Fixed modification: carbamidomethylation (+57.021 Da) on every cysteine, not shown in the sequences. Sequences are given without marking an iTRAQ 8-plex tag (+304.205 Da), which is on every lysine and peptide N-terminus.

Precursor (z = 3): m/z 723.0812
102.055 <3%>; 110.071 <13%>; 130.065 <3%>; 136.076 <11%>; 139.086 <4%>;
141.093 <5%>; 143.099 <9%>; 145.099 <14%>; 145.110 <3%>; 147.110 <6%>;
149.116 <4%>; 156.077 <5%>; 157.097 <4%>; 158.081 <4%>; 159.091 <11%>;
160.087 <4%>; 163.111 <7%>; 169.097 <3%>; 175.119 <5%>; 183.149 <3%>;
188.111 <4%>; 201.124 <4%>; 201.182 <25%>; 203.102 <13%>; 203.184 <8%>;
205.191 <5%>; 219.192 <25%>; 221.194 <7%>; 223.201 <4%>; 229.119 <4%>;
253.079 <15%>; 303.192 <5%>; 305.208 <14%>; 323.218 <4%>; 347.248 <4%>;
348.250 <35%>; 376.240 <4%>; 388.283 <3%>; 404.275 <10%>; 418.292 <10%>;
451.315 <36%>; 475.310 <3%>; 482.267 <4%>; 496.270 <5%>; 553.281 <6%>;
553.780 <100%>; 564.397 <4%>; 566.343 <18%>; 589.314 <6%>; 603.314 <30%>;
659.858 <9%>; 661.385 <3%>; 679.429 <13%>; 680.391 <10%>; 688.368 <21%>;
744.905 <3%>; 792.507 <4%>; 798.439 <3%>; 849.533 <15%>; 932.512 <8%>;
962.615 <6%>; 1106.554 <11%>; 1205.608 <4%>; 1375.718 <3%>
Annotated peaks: y1 451.315; y2 566.343; y3 679.429; y4 792.507; y5 849.533; y6 962.615; b5^2+ 496.270; b6 1106.554; b6^2+ 553.780; b7 1205.608; b7^2+ 603.314; b8^2+ 659.858; b9 1375.718; b9^2+ 688.368; b10^2+ 744.905; internal-LD-CO 201.124; internal-LD 229.119; imm(E) 102.055
Assignment: REICQDVLGLLDK
Confidence: 99%
Modified residues: only the fixed ones; Formula: C80[13C]14H163N25[15N]2O28S; Monoisotopic mass: 2166.2292 Da; Mass error: -3.4 ppm; Share of listed intensity explained: 44%; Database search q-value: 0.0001; Neutral mass: 2166.222 Da; Order not fixed by the main ion series: R1-Q5

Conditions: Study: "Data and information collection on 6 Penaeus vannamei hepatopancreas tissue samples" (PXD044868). The sample was sourced from Penaeus vannamei. Experimental condition: material: hepatopancreas; treatment: white spot syndrome virus infection; time: 12 h post infection. The enzyme used for digestion was trypsin. Instrument | Q Exactive HF.